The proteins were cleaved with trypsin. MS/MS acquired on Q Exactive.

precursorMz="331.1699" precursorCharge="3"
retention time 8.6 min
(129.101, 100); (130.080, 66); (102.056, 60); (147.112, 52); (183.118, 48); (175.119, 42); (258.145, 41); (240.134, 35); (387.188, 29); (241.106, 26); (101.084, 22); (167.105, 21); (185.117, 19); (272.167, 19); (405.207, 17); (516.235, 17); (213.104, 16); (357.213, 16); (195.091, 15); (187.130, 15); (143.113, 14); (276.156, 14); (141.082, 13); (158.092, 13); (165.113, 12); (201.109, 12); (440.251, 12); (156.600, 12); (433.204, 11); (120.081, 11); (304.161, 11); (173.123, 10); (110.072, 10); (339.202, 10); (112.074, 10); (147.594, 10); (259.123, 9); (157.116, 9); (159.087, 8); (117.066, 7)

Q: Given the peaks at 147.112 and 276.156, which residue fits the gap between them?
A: The spacing comes out at 129.044. That corresponds to glutamate (E), residue mass 129.043.

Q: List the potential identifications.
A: KEVTEEEK [95%]

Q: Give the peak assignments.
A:
y1	147.112
y2	276.156
b2	258.145
b3	357.213
y1-H2O	129.101
y3-H2O	387.188
y4-H2O	516.235
b2-H2O	240.134
b3-H2O	339.202
b4-H2O	440.251
imm. E	102.056

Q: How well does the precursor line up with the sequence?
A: Compared with the calculated m/z (331.1696), the error amounts to +0.9 ppm.

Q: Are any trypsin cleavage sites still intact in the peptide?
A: 1, located after K1.

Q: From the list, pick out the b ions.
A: b2 and b3.